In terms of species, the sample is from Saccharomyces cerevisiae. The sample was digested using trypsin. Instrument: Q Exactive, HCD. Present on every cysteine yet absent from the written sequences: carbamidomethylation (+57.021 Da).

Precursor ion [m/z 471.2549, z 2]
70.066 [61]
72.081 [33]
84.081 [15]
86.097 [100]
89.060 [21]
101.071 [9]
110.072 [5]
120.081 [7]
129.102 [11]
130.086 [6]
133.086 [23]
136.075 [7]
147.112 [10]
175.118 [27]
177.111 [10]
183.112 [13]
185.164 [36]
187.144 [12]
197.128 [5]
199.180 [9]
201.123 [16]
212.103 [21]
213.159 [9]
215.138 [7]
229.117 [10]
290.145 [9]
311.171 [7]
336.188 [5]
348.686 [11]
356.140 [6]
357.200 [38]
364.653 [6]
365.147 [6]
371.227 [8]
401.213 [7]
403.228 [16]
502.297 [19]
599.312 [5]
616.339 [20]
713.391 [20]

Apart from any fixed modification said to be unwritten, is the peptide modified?
No.

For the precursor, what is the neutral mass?
The m/z less the proton mass (1.00728), all multiplied by 2, is 940.495 Da.

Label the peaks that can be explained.
ion	m/z
immonium P	70.066
immonium V	72.081
immonium L/I	86.097
y1	175.118
internal VI-CO	185.164
a2	201.123
internal PN	212.103
internal VI	213.159
b2	229.117
y2	290.145
internal PNV	311.171
y6-NH3++	348.686
y6++	357.200
y3	403.228
y4	502.297
y5-NH3	599.312
y5	616.339
y6	713.391

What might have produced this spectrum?
LDPNVIDR, probability 99%

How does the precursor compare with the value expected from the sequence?
The calculated value is m/z 471.2562, and the resulting error is -2.7 ppm.

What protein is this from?
Replication factor C subunit 1 (RFC1, P38630), residues 498 to 505.

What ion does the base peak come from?
The ion immonium L/I accounts for m/z 86.097: the immonium ion of leucine or isoleucine.

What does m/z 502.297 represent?
The peak at m/z 502.297 belongs to y4, i.e. the last 4 residues (VIDR), charge 1+.